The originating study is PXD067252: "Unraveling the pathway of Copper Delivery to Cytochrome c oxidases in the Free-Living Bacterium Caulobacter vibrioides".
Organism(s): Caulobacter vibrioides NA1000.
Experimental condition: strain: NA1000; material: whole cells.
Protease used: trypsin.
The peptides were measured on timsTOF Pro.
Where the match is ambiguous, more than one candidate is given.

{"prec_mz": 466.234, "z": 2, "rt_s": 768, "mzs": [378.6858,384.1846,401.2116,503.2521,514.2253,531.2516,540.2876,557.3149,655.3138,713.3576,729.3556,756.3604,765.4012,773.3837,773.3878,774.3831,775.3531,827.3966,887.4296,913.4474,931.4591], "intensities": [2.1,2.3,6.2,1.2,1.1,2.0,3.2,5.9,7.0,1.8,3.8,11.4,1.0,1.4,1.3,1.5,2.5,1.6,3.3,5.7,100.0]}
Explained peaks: 401.2116 y_3; 773.3878 y_6; 531.2516 b_5; 384.1846 y_3-NH3; 756.3604 y_6-NH3; 378.6858 y_6-NH3++; 827.3966 y_7-NH3; 514.2253 b_5-NH3; 931.4591 parent
Match: SAERSEPR
P(correct): 0.75
Next best: SAESREPR (0.15)
Neutral mass: 930.453 Da